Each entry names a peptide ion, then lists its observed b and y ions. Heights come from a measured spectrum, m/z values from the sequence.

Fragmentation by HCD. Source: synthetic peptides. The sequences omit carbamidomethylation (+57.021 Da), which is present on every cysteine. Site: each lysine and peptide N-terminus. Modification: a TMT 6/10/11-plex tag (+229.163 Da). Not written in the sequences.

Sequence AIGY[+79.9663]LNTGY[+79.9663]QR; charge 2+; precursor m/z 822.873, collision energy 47
175.119	789	y1
301.207	999	b1
303.178	70	y2
414.291	320	b2
471.313	320	b3
546.207	40	y3
603.229	70	y4
704.276	40	y5
714.343	220	b4
818.319	30	y6
827.427	50	b5
931.403	20	y7
941.469	40	b6

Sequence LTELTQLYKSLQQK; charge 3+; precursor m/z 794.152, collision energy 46
343.254	609	b1
376.276	999	y1
504.334	350	y2
573.345	999	b3
595.387	40	y6 2+
632.393	270	y3
676.919	30	y7 2+
686.429	529	b4
745.477	150	y4
774.974	70	b9 2+
787.476	360	b5
818.490	30	b10 2+
832.509	360	y5
875.032	20	b11 2+
915.535	380	b6
939.061	40	b12 2+
1028.619	220	b7
1189.767	40	y6
1191.682	100	b8
1352.830	40	y7

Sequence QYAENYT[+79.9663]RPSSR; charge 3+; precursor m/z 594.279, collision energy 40
175.119	569	y1
223.622	60	y4 2+
262.151	50	y2
301.672	200	y5 2+
349.183	60	y3
358.229	460	b1
446.236	999	y4
521.292	519	b2
592.329	539	b3
721.372	490	b4
835.415	350	b5
998.478	60	b6

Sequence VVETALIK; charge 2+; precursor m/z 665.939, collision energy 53
329.239	999	b1
376.276	370	y1
428.307	300	b2
489.360	110	y2
557.350	330	b3
602.444	40	y3
658.397	210	b4
673.481	20	y4
729.434	110	b5
842.518	10	b6